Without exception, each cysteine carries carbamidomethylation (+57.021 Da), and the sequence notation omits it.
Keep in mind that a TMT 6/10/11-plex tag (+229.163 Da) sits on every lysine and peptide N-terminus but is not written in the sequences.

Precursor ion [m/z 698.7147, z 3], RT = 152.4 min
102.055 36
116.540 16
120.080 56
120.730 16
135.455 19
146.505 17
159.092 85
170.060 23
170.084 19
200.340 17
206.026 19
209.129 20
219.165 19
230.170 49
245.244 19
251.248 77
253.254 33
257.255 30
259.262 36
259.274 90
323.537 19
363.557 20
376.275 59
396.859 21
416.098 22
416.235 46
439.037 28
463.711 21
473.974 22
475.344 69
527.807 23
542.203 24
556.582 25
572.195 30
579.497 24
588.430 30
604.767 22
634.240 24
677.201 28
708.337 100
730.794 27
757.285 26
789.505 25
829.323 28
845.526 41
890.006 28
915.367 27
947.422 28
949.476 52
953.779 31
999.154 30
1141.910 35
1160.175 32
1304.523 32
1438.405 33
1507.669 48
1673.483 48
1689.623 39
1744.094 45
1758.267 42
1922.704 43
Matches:
  ADYEIQNWGAEIVK (prob. 0.50)
  ADYELQNWGAELVK (prob. 0.50)
The sequence fits with Ile and with Leu.
Neutral mass: 2093.122 Da
Explained peaks (best match): immonium E at 102.055, immonium W at 159.092, intact tag at 230.170, y1 at 376.275, b2 at 416.235, y2 at 475.344, y3 at 588.430, b4 at 708.337, y6 at 845.526, b6 at 949.476

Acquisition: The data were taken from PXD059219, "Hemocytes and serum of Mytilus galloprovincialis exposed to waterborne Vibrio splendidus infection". The material is from Mytilus galloprovincialis. Mediterranean mussels were challenged with waterborne Vibrio splendidus for 24 hours and hemolymph proteomes were compared with unchallenged controls. Hemocytes and serum were analysed separately, each as a TMT 10-plex of 5 control and 5 infected pools, fractionated into 8 high-pH fractions. Recorded for this sample: run type: fraction series; material: hemocytes; tmt mix: 5 control and 5 Vibrio splendidus infected pools; fraction: high pH fraction 4. Digestion was done with trypsin. Spectrometer: LTQ Orbitrap Elite.